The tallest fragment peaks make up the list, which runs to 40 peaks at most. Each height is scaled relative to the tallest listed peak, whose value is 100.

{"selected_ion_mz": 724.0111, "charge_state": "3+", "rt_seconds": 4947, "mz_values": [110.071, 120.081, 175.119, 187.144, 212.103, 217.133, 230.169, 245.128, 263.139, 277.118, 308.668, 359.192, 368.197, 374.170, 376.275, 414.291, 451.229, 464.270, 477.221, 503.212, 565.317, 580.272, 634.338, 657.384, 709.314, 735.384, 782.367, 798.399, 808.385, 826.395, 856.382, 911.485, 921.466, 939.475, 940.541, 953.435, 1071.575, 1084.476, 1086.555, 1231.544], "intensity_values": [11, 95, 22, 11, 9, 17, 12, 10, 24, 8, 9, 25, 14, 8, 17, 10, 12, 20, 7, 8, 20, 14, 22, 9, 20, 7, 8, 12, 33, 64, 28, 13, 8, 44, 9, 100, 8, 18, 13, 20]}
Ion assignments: y1 (175.119), y3 (451.229), y4 (580.272), y5 (709.314), y6 (856.382), y7 (953.435), y7(2+) (477.221), y8 (1084.476), y9 (1231.544), b2 (464.270), b3 (565.317), b5 (826.395), b6 (939.475), b7 (1086.555), b5-H2O (808.385), b6-H2O (921.466), a5 (798.399), a6 (911.485), int(PF-CO) (217.133), int(PF) (245.128), int(FE) (277.118), int(PFE) (374.170), int(PFEE) (503.212), imm(F) (120.081), cleaved tag (230.169)
Assignment: (tmt)-SFTC(cam)TLFMPFEEFER
Est. probability: 99%
Modified residues: a TMT 6/10/11-plex tag on the N-terminus and carbamidomethylation on C4
Mass error: +0.0 ppm
Explained intensity: 76%
Bond coverage: 11 of 14
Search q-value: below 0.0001

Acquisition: The analysed material came from Mus musculus. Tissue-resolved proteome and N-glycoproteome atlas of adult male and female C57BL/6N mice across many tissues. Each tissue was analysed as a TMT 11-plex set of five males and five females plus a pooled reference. Sample details: strain: C57BL/6N; sex: male and female mixed in TMT set. The peptides result from digestion with trypsin. Acquisition: HCD on Orbitrap Exploris 240.